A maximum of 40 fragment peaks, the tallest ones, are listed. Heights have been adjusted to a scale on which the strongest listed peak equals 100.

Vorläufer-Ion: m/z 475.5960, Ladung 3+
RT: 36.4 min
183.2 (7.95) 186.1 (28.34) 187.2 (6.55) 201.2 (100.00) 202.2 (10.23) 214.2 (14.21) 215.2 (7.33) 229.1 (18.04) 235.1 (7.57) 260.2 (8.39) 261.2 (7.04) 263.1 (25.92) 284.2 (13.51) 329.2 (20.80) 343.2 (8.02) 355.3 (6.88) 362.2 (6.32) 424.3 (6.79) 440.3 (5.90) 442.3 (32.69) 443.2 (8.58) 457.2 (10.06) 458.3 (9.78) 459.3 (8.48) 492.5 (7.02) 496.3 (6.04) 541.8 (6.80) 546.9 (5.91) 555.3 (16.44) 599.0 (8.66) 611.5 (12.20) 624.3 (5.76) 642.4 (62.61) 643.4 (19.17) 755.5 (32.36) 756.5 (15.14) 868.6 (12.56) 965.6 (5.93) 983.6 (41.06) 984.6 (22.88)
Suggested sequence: DLNVDLLSISAHK
Conf.: 0.99
PTMs: none; Theoretical neutral mass: 1423.7671 Da; Intensity explained: 61%; Bond coverage: 8 of 12
Matched peaks:
201.2: a2
229.1: b2
284.2: y2
343.2: b3
355.3: y3
442.3: y4 or b4
541.8: y10++
555.3: y5
599.0: y11++
624.3: y6-H2O
642.4: y6
643.4: y6 13C
755.5: y7
756.5: y7 13C
868.6: y8
983.6: y9 or b9

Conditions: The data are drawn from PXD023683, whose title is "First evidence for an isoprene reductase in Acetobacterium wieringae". Sample details: organism: enrichment culture (Acetobacterium wieringae and Comamonas sp.); material: cells; medium: H2/bicarbonate minimal medium; treatment: no isoprene; time: 10 days. Enzyme: trypsin. The measurements used Orbitrap Fusion Lumos as the mass spectrometer and HCD for fragmentation. Low-resolution MS/MS; allow 0.5 m/z on fragment masses.